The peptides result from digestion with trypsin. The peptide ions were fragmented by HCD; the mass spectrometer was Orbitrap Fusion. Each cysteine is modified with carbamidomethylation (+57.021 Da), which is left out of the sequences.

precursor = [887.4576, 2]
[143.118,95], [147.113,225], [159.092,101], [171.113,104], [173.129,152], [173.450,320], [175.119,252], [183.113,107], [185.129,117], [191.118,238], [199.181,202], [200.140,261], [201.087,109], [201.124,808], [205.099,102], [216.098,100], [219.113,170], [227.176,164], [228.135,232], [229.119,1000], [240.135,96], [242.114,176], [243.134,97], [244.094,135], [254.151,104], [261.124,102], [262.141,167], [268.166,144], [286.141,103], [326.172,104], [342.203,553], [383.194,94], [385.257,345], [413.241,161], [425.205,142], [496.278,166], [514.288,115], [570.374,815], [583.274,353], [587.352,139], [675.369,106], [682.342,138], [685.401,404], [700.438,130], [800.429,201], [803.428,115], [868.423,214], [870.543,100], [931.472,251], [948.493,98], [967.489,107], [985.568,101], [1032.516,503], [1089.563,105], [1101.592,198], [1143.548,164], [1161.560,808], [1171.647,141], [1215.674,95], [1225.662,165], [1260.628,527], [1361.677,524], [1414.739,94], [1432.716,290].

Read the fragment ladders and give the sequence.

The precursor ion at m/z 887.4576 carries charge 2+, so its neutral mass is 1772.901 Da.

y series, read from the C-terminus, starting from water plus a proton (19.018):
y1 175.119: +156.101 = R
y3 385.257: +210.138 = a mass that would fit L/I + P
y5 570.374: +185.117 = a mass that would fit G + K
y6 685.401: +115.027 = perhaps D
y7 800.429: +115.028 = D
y8 931.472: +131.043 = M
y9 1032.516: +101.044 = T
y10 1161.560: +129.044 = E
y11 1260.628: +99.068 = V
y12 1361.677: +101.049 = T
y13 1432.716: +71.039 = A
Going from the last y ion to the whole peptide (MH+): 341.19 = a stretch of undetermined residues

b-ion ladder, read starting at the N-terminus, from a single proton (1.007):
b2 229.119: +228.112 = a mass that would fit D + L/I, or E + V, or M + P
b3 342.203: +113.084 = L/I
b4 413.241: +71.038 = A
b5 514.288: +101.047 = T

What the steps support is (228.112 Da)LATVETMD(115.027 Da)(185.117 Da)(210.138 Da)R; they leave the rest open. I and L are not distinguished.

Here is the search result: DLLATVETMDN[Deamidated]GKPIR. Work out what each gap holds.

228.112 Da is DL, whose residues add up to 228.111.
115.027 Da is N[Deamidated], whose residues add up to 115.027.
185.117 Da is GK, whose residues add up to 185.116.
210.138 Da is PI, whose residues add up to 210.137.
Total: 1772.898 Da calculated, 1772.901 Da from the precursor.

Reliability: very strong, 99%
Fragment ions: 175.119 = y1, 185.129 = int LA, 199.181 = int LL-CO, 201.124 = a2, 227.176 = int LL, 229.119 = b2, 342.203 = b3, 385.257 = y3, 413.241 = b4, 496.278 = b5-H2O, 514.288 = b5, 570.374 = y5, 685.401 = y6, 800.429 = y7, 931.472 = y8, 1032.516 = y9, 1143.548 = y10-H2O, 1161.560 = y10, 1260.628 = y11, 1361.677 = y12, 1432.716 = y13